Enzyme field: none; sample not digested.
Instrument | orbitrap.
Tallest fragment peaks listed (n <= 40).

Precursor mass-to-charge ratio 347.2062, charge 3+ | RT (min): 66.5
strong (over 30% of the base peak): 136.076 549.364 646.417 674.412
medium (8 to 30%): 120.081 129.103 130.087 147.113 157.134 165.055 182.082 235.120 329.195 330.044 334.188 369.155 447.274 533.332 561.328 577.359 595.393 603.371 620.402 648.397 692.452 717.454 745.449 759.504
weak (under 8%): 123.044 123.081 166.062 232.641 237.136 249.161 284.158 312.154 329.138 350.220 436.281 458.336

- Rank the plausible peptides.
  LPHVRAIAY, 98%

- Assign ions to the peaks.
  136.076 -> immonium Y, 646.417 -> a_6, 674.412 -> b_6, 182.082 -> y_1, 329.195 -> b_6-NH3^2+, 561.328 -> int PHVRA, 603.371 -> b_5, 334.188 -> int PHV, 447.274 -> b_4